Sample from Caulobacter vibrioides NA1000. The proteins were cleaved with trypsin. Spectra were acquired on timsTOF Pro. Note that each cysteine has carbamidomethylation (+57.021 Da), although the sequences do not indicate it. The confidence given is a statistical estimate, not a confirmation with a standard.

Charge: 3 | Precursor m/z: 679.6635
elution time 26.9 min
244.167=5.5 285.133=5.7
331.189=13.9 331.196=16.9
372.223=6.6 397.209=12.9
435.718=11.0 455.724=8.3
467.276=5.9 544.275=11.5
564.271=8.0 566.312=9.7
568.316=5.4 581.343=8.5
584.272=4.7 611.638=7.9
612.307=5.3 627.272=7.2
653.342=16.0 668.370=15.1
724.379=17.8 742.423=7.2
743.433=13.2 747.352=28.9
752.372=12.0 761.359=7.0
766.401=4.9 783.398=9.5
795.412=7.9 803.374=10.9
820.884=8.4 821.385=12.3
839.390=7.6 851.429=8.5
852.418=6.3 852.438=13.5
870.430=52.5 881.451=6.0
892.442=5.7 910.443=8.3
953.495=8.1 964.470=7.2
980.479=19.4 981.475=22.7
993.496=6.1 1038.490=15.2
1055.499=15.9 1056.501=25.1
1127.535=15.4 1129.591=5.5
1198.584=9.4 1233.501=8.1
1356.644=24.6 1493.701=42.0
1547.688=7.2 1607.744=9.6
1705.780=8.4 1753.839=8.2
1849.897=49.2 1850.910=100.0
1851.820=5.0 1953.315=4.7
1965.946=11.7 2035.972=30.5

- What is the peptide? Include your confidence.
  1. ADPLFHASAAGQ(+0.98)SDSHLSPK | good

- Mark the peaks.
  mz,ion
244.17,y2
331.20,y3
581.34,y5
668.37,y6
783.40,y7
870.43,y8
435.72,y8^2
1056.50,y10
1127.54,y11
564.27,y11^2
1198.58,y12
1356.64,y14
1493.70,y15
747.35,y15^2
820.88,y16^2
1753.84,y17
1850.91,y18
1965.95,y19
397.21,b4
544.28,b5
752.37,b7
839.39,b8
910.44,b9
455.72,b9^2
981.48,b10
1038.49,b11
584.27,b12^2
852.42,y8-H2O
821.39,b8-H2O
892.44,b9-H2O
724.38,a7
285.13,int. FH
566.31,int. PLFHA
653.34,int. PLFHAS

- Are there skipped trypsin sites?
  No.

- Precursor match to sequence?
  The theoretical value, m/z 679.6606, yields a relative error of +4.3 ppm.

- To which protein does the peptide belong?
  TonB-dependent outer membrane channel HutA (hutA, A0A0H3CA06), residues 453 to 472.